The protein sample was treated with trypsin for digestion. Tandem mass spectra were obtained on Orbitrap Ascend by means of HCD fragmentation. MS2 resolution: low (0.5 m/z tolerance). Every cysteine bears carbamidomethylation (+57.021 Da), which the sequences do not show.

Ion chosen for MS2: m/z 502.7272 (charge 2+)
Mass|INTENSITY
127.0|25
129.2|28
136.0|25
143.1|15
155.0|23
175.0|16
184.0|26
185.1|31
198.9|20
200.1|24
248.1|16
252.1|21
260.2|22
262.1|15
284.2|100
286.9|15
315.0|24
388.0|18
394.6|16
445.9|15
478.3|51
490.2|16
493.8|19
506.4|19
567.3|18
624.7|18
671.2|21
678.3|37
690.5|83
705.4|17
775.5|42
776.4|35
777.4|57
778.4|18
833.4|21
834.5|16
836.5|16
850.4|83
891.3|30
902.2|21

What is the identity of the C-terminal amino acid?
Residue: arginine (R).

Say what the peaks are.
  127.0 a(2)
  155.0 b(2)
  185.1 y(1)
  284.2 y(2)
  315.0 b(3)
  493.8 precursor-H2O^2
  690.5 y(6)
  850.4 y(7)

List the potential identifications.
GPCGSFDVR(+10)
Match confidence: 98%

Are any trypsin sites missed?
Missed sites: 0.

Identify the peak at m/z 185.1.
The ion observed at m/z 185.1 is y(1). It represents the last residue (R), charge 1+.

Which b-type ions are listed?
b2 and b3.

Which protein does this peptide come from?
ATP-dependent RNA helicase DHX30 (DHX30, Q7L2E3), residues 1181 to 1189.